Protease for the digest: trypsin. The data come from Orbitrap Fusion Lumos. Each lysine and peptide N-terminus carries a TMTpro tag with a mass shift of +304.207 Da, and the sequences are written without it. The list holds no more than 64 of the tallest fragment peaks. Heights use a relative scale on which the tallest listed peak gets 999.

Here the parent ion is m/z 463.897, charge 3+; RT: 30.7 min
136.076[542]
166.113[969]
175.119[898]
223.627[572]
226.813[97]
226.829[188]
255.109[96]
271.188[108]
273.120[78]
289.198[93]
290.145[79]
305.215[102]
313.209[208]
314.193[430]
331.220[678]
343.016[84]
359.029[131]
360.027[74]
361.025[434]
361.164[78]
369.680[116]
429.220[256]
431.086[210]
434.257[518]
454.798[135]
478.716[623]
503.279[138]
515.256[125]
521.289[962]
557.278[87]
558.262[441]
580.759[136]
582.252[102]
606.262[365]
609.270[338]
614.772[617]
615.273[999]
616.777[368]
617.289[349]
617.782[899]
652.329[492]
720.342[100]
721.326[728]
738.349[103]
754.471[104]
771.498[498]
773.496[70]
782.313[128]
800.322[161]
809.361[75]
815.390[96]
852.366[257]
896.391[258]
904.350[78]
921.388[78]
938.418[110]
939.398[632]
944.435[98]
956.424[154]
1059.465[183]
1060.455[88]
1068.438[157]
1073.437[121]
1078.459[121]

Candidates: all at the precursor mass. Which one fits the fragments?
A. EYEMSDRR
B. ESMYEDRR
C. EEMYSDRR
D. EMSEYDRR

The peptide is ESMYEDRR (B). Tally of matched b and y ions: 9 for A, 14 for B, 9 for C and 12 for D.

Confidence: near certain, 99%
Ion assignments: y1 175.12; y2 331.22; y2²⁺ 166.11; y3²⁺ 223.63; y5 738.35; y5²⁺ 369.68; y7 956.42; y7²⁺ 478.72; b1 434.26; b2 521.29; b3 652.33; b4 815.39; b5 944.44; b6 1059.47; y2-H2O 313.21; y2-NH3 314.19; y3-NH3 429.22; y4-H2O 557.28; y4-NH3 558.26; y5-H2O 720.34; y5-NH3 721.33; y5-NH3²⁺ 361.16; y6-NH3 852.37; y7-H2O 938.42; y7-NH3 939.40; b2-H2O 503.28; Y immonium 136.08; intact tag 305.22